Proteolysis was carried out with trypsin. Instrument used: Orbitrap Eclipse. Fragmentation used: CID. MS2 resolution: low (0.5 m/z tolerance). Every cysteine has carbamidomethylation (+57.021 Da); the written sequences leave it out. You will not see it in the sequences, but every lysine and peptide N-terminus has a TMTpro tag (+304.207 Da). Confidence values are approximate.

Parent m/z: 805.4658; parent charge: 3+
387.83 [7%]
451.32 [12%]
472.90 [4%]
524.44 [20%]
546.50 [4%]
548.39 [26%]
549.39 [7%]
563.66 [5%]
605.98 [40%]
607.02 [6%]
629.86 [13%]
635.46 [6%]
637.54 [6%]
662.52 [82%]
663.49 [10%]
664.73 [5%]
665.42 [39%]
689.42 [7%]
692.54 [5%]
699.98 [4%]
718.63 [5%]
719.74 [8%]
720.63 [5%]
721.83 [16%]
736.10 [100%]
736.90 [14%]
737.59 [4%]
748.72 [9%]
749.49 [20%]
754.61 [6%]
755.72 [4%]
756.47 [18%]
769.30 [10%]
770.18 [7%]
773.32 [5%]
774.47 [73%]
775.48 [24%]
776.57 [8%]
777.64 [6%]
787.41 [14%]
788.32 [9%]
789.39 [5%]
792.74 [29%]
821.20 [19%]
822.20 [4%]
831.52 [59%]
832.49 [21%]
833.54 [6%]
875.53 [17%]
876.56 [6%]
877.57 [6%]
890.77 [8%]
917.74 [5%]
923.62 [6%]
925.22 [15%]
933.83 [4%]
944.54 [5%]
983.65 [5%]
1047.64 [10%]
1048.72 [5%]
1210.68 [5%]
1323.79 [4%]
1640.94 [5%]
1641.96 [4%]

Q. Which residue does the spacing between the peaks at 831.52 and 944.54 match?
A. With a residue mass of 113.08, leucine or isoleucine (L/I) matches the gap of 113.02.

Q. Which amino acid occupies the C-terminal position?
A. K, lysine.

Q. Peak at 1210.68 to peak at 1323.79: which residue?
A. Delta = 113.11; match: leucine or isoleucine (L/I) (residue mass 113.08).

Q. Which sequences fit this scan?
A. STGGILDVYIFLGPEPK (confident)

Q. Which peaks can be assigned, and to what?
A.
y4++ 387.83
y1 451.32
y6++ 472.90
b8++ 524.44
y7++ 546.50
y2 548.39
y2 M+1 549.39
b9++ 605.98
b10++ 662.52
b11++ 736.10
y4-H2O 756.47
y4 774.47
y4 M+1 775.48
b12++ 792.74
b13++ 821.20
y5 831.52
y5 M+1 832.49
b6 833.54
b15-H2O++ 925.22
y6 944.54
b8 1047.64
b8 M+1 1048.72
b9 1210.68
b10 1323.79
b13 1640.94
b13 M+1 1641.96

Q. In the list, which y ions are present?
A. y1, y2, y4, y5, y6 and y7.

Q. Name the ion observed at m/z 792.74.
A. Peak at m/z 792.74, assigned b12++: the first 12 residues (STGGILDVYIFL), charge 2+.

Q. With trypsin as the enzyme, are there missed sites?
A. No missed cleavages.

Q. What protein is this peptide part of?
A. Lysosomal alpha-glucosidase (GAA, P10253), residues 332 to 348.